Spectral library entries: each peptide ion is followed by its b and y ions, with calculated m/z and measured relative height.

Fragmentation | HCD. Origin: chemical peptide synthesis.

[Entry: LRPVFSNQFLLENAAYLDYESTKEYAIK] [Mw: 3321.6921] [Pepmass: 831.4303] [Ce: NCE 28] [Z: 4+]
peak,m/z,abundance,label
1,147.1128,0.36,y1
2,260.1969,0.20,y2
3,270.1924,0.33,b2
4,331.2340,0.09,y3
5,407.7321,0.20,b7++
6,466.3136,0.23,b4
7,471.7614,0.65,b8++
8,494.2973,0.12,y4
9,545.2957,0.63,b9++
10,601.8376,0.32,b10++
11,613.3820,0.31,b5
12,616.3139,0.11,y10++
13,623.3399,0.16,y5
14,673.8273,0.11,y11++
15,700.4141,0.17,b6
16,730.3694,0.31,y12++
17,751.4349,0.07,y6
18,794.4019,0.09,y20+++
19,811.9011,0.33,y13++
20,814.4570,0.40,b7
21,847.4196,0.41,y14++
22,852.4825,0.07,y7
23,882.9382,0.25,y15++
24,932.4912,0.14,b16++
25,939.5146,0.31,y8
26,939.9597,0.41,y16++
27,942.5156,1.00,b8
28,1004.4810,0.56,y17++
29,1046.5468,0.13,b18++
30,1061.0229,0.44,y18++
31,1068.5571,0.37,y9
32,1089.5840,0.54,b9
33,1117.5649,0.21,y19++
34,1191.0992,0.12,y20++
35,1202.6681,0.41,b10
36,1231.6205,0.25,y10
37,1346.6475,0.44,y11
38,1459.7314,0.29,y12
39,1622.7948,0.24,y13
40,1693.8319,0.08,y14

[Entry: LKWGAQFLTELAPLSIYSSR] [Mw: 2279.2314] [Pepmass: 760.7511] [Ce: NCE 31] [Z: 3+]
peak,m/z,abundance,label
1,175.1190,0.02,y1
2,242.1863,0.05,b2
3,262.1510,0.01,y2
4,349.1830,0.04,y3
5,416.2292,0.01,b7++
6,428.2656,0.01,b3
7,461.7533,0.32,y8++
8,472.7713,0.01,b8++
9,485.2871,0.01,b4
10,497.2718,0.04,y9++
11,512.2463,0.13,y4
12,523.2951,0.02,b9++
13,556.3242,0.02,b5
14,587.8164,0.05,b10++
15,625.3304,0.08,y5
16,644.3585,0.02,b11++
17,679.8770,0.01,b12++
18,684.3828,0.03,b6
19,712.3624,0.33,y6
20,825.4465,0.11,y7
21,831.4512,0.05,b7
22,922.4993,1.00,y8
23,944.5353,0.04,b8
24,993.5364,0.17,y9
25,1045.5829,0.03,b9
26,1106.6205,0.05,y10
27,1174.6255,0.11,b10
28,1235.6631,0.02,y11
29,1287.7096,0.03,b11
30,1336.7107,0.03,y12
31,1358.7467,0.07,b12

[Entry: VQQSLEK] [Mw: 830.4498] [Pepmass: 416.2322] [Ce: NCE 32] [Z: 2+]
peak,m/z,abundance,label
1,147.1128,0.92,y1
2,228.1343,0.62,b2
3,276.1554,0.57,y2
4,356.1928,0.04,b3
5,366.6980,0.05,y6++
6,389.2395,0.37,y3
7,443.2249,0.01,b4
8,476.2715,0.83,y4
9,604.3301,1.00,y5
10,732.3887,0.72,y6

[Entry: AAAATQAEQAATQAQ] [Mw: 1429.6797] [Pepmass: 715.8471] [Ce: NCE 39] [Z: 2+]
peak,m/z,abundance,label
1,143.0815,0.40,b2
2,147.0764,1.00,y1
3,214.1186,0.55,b3
4,218.1135,0.62,y2
5,285.1557,0.20,b4
6,346.1721,0.06,y3
7,386.2034,0.10,b5
8,447.2198,0.05,y4
9,514.2620,0.14,b6
10,518.2569,0.02,y5
11,585.2991,0.11,b7
12,589.2940,0.02,y6
13,714.3417,0.06,b8
14,717.3526,0.01,y7
15,842.4003,0.08,b9
16,913.4374,0.05,b10
17,984.4745,0.01,b11

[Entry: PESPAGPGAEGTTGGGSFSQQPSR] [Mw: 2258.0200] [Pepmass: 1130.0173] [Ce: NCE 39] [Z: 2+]
peak,m/z,abundance,label
1,175.1190,0.23,y1
2,227.1026,0.64,b2
3,262.1510,0.06,y2
4,314.1347,0.77,b3
5,359.2037,1.00,y3
6,482.2245,0.08,b5
7,487.2623,0.20,y4
8,539.2460,0.07,b6
9,615.3209,0.16,y5
10,702.3529,0.25,y6
11,849.4213,0.14,y7
12,860.8979,0.10,y18++
13,993.4749,0.12,y9
14,1050.4963,0.31,y10
15,1107.5178,0.64,y11
16,1208.5654,0.56,y12
17,1309.6132,0.20,y13
18,1366.6345,0.89,y14
19,1495.6771,0.36,y15
20,1566.7142,0.17,y16
21,1720.7886,0.27,y18
22,1777.8099,0.19,y19

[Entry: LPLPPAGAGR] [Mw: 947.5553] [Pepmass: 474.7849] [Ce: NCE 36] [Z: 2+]
peak,m/z,abundance,label
1,175.1190,0.06,y1
2,211.1441,0.47,b2
3,232.1404,0.01,y2
4,264.6481,0.30,y6++
5,313.1745,0.97,y7++
6,324.2282,0.04,b3
7,360.1990,0.05,y4
8,421.2809,0.02,b4
9,431.2361,0.10,y5
10,528.2889,0.58,y6
11,625.3416,1.00,y7
12,738.4257,0.22,y8
13,835.4785,0.06,y9

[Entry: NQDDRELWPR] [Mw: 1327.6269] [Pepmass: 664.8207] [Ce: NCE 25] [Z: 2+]
peak,m/z,abundance,label
1,175.1190,0.16,y1
2,243.1088,0.04,b2
3,272.1717,0.25,y2
4,358.1357,0.04,b3
5,428.7430,0.82,y6++
6,458.2510,0.10,y3
7,473.1627,0.03,b4
8,486.2565,1.00,y7++
9,543.7700,0.13,y8++
10,571.3351,0.19,y4
11,607.7993,0.04,y9++
12,700.3777,0.06,y5
13,758.3064,0.18,b6
14,856.4788,0.03,y6
15,871.3904,0.09,b7
16,1057.4697,0.36,b8
17,1154.5225,0.03,b9

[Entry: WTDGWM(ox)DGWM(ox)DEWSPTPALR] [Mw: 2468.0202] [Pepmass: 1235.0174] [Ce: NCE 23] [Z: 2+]
peak,m/z,abundance,label
1,175.1190,0.31,y1
2,288.2030,0.05,y2
3,456.2929,0.48,y4
4,646.2620,0.07,b5
5,654.3933,0.90,y6
6,741.4254,1.00,y7
7,908.3243,0.45,b7
8,912.3900,0.05,y15++
9,927.5047,0.28,y8
10,1005.4297,0.06,y16++
11,1033.9404,0.33,y17++
12,1056.5472,0.18,y9
13,1091.4539,0.25,y18++
14,1141.9777,0.06,y19++
15,1151.4250,0.05,b9
16,1171.5742,0.21,y10
17,1298.4604,0.05,b10
18,1318.6096,0.18,y11
19,1561.7104,0.18,y13
20,1728.6094,0.13,b13

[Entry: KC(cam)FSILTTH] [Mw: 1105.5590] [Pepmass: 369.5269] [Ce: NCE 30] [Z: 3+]
peak,m/z,abundance,label
1,129.0659,0.01,y2++
2,156.0768,1.00,y1
3,179.5897,0.01,y3++
4,236.1317,0.05,y4++
5,257.1244,0.26,y2
6,289.1329,0.04,b2
7,292.6738,0.01,y5++
8,358.1721,0.37,y3
9,436.2013,0.05,b3
10,471.2562,0.28,y4
11,523.2333,0.23,b4
12,584.3402,0.02,y5
13,636.3174,0.13,b5

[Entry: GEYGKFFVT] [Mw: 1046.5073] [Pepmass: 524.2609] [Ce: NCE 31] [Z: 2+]
peak,m/z,abundance,label
1,120.0655,1.00,y1
2,187.0713,0.46,b2
3,219.1339,0.18,y2
4,350.1347,0.06,b3
5,407.1561,0.06,b4
6,415.1976,0.02,b7++
7,431.2289,0.02,y7++
8,513.2708,0.02,y4
9,535.2511,0.12,b5
10,641.3657,0.08,y5
11,682.3195,0.29,b6
12,698.3872,0.28,y6
13,829.3879,0.82,b7
14,861.4505,0.25,y7
15,928.4564,0.20,b8